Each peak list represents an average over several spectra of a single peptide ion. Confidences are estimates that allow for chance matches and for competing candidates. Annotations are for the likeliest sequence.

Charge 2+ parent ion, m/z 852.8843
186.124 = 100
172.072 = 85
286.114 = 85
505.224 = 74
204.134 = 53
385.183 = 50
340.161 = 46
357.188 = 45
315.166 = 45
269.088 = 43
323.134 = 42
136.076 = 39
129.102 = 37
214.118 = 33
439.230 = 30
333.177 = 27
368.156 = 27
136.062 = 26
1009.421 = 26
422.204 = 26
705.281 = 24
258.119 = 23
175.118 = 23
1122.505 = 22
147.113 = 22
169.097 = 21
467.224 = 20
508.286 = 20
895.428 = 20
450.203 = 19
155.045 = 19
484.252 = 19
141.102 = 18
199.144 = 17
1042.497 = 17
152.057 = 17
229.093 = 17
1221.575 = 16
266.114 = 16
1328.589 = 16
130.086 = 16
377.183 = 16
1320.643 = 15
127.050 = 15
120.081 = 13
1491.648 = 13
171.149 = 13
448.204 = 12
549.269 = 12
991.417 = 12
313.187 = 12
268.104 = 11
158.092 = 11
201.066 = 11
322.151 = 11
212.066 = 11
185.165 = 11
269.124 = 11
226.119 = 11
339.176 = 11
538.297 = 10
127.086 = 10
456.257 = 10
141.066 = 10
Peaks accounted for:
  120.08 immonium F
  136.08 immonium Y
  158.09 y1-NH3
  175.12 y1
  186.12 a2
  214.12 b2
  377.18 b3
  508.29 y4
  895.43 y8
  1042.50 y9
  1328.59 y12
  1491.65 y13
Match: NVYGNDFSANDYLGR (high)
Mods: none
Molecular formula: C74H105N21O26
Share of listed intensity explained: 20%
Residues the ladder does not order: N1-V2, G4-D6, S8-D11, Y12-G14

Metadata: The sample material stems from Escherichia coli. Acquired with HCD fragmentation.